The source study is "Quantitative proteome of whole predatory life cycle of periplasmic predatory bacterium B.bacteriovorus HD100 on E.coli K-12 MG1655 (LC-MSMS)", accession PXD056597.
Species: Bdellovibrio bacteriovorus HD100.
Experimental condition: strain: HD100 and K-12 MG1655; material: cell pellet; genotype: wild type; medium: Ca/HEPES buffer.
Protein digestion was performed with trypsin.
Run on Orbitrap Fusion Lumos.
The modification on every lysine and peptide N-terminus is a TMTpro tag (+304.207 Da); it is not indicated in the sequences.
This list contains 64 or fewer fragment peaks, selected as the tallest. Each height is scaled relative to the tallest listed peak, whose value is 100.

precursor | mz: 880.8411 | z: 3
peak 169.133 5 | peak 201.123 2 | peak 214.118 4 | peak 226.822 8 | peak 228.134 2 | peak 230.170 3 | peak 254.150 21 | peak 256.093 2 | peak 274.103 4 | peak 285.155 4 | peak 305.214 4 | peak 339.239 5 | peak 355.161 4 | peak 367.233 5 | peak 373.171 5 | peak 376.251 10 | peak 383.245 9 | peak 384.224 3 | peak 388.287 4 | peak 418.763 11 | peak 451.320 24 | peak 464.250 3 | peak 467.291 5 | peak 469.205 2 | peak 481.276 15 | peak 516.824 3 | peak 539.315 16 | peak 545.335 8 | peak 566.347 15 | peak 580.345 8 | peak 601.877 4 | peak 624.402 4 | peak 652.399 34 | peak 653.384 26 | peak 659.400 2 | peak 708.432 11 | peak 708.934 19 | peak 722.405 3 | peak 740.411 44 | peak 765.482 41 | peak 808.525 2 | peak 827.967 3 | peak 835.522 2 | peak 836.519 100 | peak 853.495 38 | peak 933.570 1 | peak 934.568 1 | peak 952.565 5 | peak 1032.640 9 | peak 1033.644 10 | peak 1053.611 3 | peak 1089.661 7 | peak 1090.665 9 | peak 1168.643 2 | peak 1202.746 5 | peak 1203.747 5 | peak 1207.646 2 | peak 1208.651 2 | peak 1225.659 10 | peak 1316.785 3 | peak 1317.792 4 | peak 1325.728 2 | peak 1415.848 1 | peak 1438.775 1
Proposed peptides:
1) AYILAPVGLNVGDTVISSDK, probability 0.60
2) AYIIAPVGLNVGDTVLSSDK, probability 0.35
Mass alone cannot separate the I and L versions.
Observed mass: 2639.501 Da
Annotation for the first candidate: y1 (451.32); y2 (566.35); y3 (653.38); y4 (740.41); y5 (853.50); y6 (952.57); y7 (1053.61); y8 (1168.64); y9 (1225.66); y11 (1438.78); b1 (376.25); b2 (539.32); b3 (652.40); b4 (765.48); b5 (836.52); b6 (933.57); b7 (1032.64); b8 (1089.66); b9 (1202.75); b10 (1316.79); b11 (1415.85); y4-H2O (722.41); y9-H2O (1207.65); a3 (624.40); a5 (808.53); TV internal (201.12); NV internal (214.12); LN internal (228.13); PVG internal (254.15); GDT-H2O internal (256.09); GDT internal (274.10); GLN internal (285.16); PVGL internal (367.23); VGDT internal (373.17); VGLN internal (384.22); PVGLN internal (481.28); PVGLNV internal (580.35); cleaved tag (305.21); b6 13C (934.57); b7 13C (1033.64); b8 13C (1090.67); b9 13C (1203.75); y9-H2O 13C (1208.65); b10 13C (1317.79)